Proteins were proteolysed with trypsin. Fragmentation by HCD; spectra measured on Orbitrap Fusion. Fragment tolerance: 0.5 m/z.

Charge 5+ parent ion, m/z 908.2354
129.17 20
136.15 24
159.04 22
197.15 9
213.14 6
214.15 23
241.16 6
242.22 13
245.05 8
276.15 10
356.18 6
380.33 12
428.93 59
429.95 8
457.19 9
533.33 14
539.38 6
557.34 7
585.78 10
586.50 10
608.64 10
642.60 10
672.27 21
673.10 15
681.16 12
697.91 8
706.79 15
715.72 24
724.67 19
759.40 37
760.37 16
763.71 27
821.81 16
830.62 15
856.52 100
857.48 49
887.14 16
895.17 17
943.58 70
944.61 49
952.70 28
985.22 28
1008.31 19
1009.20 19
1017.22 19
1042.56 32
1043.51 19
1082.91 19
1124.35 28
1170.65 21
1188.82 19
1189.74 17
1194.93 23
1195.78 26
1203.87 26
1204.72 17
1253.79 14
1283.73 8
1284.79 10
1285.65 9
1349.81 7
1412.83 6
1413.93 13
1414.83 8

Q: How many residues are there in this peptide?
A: Residues: 39.

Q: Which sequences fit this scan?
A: QLPVAHRPSVFQSPDEDEEEDYEQWLEIKVSPPEGAETR - 99%

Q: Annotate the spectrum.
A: {"immonium Y": 136.15, "immonium W": 159.04, "a2": 214.15, "b2": 242.22, "y2": 276.15, "y7++": 380.33, "y8++": 428.93, "y5": 533.33, "y12++": 642.60, "b12++": 681.16, "b13++": 724.67, "y7": 759.40, "y7 isotope": 760.37, "b15++": 830.62, "y8": 856.52, "y8 isotope": 857.48, "b16++": 895.17, "y9": 943.58, "y9 isotope": 944.61, "b17++": 952.70, "y17++": 985.22, "b18++": 1017.22, "y10": 1042.56, "y10 isotope": 1043.51, "y19++": 1124.35, "y11": 1170.65, "y20++": 1188.82, "b21++": 1203.87, "y12": 1283.73, "b23++": 1349.81, "y13": 1412.83, "b24++": 1413.93}

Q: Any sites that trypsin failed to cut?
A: Missed sites: 1, after K29.

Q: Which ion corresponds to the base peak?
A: The ion y8 accounts for m/z 856.52: the last 8 residues (PPEGAETR), charge 1+.

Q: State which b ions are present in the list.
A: b2, b12, b13, b15, b16, b17, b18, b21, b23 and b24.